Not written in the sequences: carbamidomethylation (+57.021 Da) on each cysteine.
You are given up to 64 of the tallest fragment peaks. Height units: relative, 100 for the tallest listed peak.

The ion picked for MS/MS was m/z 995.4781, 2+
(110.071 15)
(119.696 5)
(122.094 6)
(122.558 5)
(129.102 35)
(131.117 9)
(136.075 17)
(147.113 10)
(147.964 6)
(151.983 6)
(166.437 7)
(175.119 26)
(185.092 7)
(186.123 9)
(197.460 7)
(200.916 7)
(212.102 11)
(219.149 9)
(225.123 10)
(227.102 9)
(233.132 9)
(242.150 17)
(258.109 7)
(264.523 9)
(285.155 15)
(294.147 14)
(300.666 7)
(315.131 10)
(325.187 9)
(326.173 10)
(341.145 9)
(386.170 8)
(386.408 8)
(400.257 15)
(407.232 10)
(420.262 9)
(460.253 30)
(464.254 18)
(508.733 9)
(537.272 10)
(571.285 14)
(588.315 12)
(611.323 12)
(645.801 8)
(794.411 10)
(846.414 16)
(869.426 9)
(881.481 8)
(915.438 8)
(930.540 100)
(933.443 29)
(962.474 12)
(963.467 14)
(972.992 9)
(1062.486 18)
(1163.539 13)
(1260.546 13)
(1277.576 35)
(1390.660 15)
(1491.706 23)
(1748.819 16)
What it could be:
1. IQEGATINTESPAW[+31.9898]AVDR: 85%
Mods: dioxidation on W14 | Chemical formula: C84H132N24O32 | Precursor mass error: -1.2 ppm | Explained intensity: 35% | Cleavages seen: 10 of 17 | Residues whose order the peaks leave open: I1-Q2, E3-A5, P12-W14, A15-D17
Matched peaks: 175.119 = y1+; 225.123 = b2-NH3+; 242.150 = b2+; 258.109 = internal EGA; 315.131 = internal QEG; 386.170 = internal QEGA; 460.253 = y4+; 846.414 = y7+; 915.438 = y8-H2O+; 933.443 = y8+; 1062.486 = y9+; 1163.539 = y10+; 1260.546 = y11-NH3+; 1277.576 = y11+; 1390.660 = y12+; 1491.706 = y13+; 1748.819 = y16+

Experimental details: The biological material was derived from Prevotella intermedia ATCC 25611 = DSM 20706. Experimental condition: strain: ATCC 25611; medium: brain-heart infusion and tryptic soy broth with hemin, vitamin K and cysteine; time: 24 h growth. Proteins were digested with trypsin. These spectra were measured on Orbitrap Fusion Lumos.